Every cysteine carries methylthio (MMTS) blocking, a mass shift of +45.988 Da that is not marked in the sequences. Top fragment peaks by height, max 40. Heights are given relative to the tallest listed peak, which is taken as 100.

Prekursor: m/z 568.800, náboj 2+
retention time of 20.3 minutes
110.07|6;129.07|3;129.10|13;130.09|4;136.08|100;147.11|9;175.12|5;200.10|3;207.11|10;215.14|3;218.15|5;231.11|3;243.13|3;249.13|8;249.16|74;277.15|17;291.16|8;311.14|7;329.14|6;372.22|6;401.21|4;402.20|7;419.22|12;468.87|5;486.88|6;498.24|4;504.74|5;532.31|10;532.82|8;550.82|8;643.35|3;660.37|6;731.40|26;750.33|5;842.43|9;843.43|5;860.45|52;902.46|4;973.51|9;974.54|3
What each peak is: 147.11 is y(1), 291.16 is y(3), 419.22 is y(4), 532.31 is y(5), 660.37 is y(6), 731.40 is y(7), 860.45 is y(8), 277.15 is b(2), 129.10 is y(1)-H2O, 130.09 is y(1)-NH3, 401.21 is y(4)-H2O, 402.20 is y(4)-NH3, 842.43 is y(8)-H2O, 843.43 is y(8)-NH3, 249.16 is a(2), 200.10 is AQ internal, 215.14 is LE-CO internal, 243.13 is LE internal, 311.14 is EAQ-H2O internal, 329.14 is EAQ internal, 136.08 is Imm-Y
Leading candidate: YLEAQIQGSK 0.99
Mods: none
Molecular formula: C50H81N13O17
Calculated monoisotopic mass: 1135.5873 Da
Explained intensity: 78%
Observed mass: 1135.585 Da

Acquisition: The peptides result from digestion with trypsin. Spectra from Orbitrap Exploris 480, fragmentation method HCD.